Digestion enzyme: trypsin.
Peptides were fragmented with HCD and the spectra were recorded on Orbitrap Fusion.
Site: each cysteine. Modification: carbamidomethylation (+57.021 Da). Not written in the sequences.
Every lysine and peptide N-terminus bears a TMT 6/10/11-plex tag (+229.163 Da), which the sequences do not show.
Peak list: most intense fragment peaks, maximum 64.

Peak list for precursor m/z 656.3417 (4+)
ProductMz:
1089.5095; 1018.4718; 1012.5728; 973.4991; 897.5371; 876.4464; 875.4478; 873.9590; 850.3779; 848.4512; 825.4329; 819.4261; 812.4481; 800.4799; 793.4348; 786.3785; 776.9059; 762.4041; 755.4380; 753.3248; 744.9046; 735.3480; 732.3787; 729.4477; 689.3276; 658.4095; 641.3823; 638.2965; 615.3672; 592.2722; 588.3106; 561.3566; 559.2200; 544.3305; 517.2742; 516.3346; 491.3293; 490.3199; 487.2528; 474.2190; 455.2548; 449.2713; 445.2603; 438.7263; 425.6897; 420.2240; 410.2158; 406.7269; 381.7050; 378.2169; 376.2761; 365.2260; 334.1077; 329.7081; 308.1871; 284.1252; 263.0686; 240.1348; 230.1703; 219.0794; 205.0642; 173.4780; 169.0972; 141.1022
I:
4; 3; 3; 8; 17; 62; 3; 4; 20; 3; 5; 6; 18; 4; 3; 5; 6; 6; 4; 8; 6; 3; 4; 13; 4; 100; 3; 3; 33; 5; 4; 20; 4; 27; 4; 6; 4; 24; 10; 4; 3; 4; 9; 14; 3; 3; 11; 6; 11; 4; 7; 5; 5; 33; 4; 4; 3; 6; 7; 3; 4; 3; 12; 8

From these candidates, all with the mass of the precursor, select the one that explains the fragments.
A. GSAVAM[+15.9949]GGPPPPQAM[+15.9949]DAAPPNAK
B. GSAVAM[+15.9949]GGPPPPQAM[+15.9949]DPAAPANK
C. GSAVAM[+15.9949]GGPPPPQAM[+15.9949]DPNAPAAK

It is B, GSAVAM[+15.9949]GGPPPPQAM[+15.9949]DPAAPANK.

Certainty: 0.99
Peaks accounted for:
  141.1022 internal-PA-CO
  169.0972 internal-PA
  205.0642 internal-M[+15.9949]G
  219.0794 internal-AM[+15.9949]
  230.1703 tag ion
  240.1348 internal-PAA
  263.0686 internal-M[+15.9949]D
  284.1252 internal-DPA
  329.7081 y4^2+
  334.1077 internal-AM[+15.9949]D
  365.2260 y5^2+
  376.2761 y1
  420.2240 internal-PPPQ
  445.2603 b3
  449.2713 y7^2+
  490.3199 y2
  516.3346 a4
  517.2742 internal-PPPPQ
  544.3305 b4
  559.2200 internal-PQAM[+15.9949]D
  561.3566 y3
  588.3106 internal-PPPPQA
  615.3672 b5
  638.2965 internal-PPPQAM[+15.9949]
  641.3823 y4-NH3
  658.4095 y4
  729.4477 y5
  744.9046 y13-CH4SO^2+
  762.4041 b6
  776.9059 y13^2+
  793.4348 y14-CH4SO^2+
  800.4799 y6
  812.4481 b8-CH4SO
  819.4261 b7
  825.4329 y14^2+
  848.4512 a8
  873.9590 y15^2+
  876.4464 b8
  897.5371 y7
  973.4991 b9
  1012.5728 y8